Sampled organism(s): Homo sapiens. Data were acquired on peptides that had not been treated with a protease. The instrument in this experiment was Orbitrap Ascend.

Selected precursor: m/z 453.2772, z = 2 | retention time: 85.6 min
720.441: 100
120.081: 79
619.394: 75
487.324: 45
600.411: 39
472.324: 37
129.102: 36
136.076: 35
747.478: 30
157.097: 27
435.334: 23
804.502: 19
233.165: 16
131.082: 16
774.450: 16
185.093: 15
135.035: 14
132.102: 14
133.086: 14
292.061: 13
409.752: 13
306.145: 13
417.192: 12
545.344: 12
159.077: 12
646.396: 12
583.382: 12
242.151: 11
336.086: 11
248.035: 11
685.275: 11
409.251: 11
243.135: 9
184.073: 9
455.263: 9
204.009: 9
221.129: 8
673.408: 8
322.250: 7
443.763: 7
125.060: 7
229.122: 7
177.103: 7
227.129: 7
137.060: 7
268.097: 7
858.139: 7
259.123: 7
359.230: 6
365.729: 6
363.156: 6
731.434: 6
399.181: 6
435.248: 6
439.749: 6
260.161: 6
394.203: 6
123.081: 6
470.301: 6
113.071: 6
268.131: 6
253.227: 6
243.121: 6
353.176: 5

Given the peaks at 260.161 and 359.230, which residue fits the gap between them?
Subtraction gives 99.069, which matches the residue mass of valine (V) (99.068).

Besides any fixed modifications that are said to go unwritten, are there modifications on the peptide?
No modification to report.

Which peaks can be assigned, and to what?
120.08 -> imm(F) | 487.32 -> y4 | 600.41 -> y5 | 747.48 -> y6 | 804.50 -> y7 | 131.08 -> a2 | 774.45 -> b7 | 132.10 -> y1 | 306.15 -> b3 | 159.08 -> b2 | 646.40 -> b6 | 583.38 -> y5-NH3 | 242.15 -> y2-H2O | 243.14 -> y2-NH3 | 359.23 -> y3 | 365.73 -> y6-NH3²⁺ | 260.16 -> y2 | 470.30 -> y4-NH3

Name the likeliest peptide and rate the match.
TGFIKVQL [secure, 99%]

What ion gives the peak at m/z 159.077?
The ion b2 gives the peak at m/z 159.077; it corresponds to the first 2 residues (TG), charge 1+.